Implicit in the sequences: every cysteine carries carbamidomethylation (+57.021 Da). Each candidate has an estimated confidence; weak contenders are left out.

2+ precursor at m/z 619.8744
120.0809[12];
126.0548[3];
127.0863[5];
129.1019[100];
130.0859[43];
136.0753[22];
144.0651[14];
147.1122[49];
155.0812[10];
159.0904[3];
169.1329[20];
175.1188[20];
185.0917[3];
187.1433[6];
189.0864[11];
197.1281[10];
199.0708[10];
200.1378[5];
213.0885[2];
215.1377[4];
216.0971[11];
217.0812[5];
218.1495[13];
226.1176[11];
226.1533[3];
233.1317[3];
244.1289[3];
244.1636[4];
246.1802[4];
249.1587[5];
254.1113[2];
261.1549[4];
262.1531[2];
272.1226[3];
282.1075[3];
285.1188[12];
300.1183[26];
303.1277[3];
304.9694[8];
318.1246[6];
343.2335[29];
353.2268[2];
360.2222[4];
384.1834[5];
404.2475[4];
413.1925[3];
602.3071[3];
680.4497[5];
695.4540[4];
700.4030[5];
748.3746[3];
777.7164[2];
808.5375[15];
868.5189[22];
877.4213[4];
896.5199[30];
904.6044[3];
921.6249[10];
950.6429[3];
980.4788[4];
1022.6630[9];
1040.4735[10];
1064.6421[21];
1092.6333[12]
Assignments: {"147.1122": "y1", "246.1802": "y2", "343.2335": "y3", "695.4540": "y6", "808.5375": "y7", "921.6249": "y8", "1022.6630": "y9", "217.0812": "b2", "318.1246": "b3", "700.4030": "b6", "896.5199": "b8", "1092.6333": "b10", "129.1019": "y1-18", "130.0859": "y1-17", "904.6044": "y8-17", "199.0708": "b2-18", "300.1183": "b3-18", "189.0864": "a2", "868.5189": "a8", "1064.6421": "a10", "353.2268": "RPV internal"}
Best match: DTTIIRPVPVK
ID confidence: 99%
PTMs: none
Chemical formula: C56H99N15O16
Matched intensity: 60%
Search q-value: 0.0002
Measured neutral mass: 1237.734 Da

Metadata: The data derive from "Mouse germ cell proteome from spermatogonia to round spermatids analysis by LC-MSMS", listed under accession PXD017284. Species sampled: Mus musculus. The sample: material: male germ cells; fraction: fraction 4. The peptides result from digestion with trypsin. Instrument: Q Exactive HF, HCD.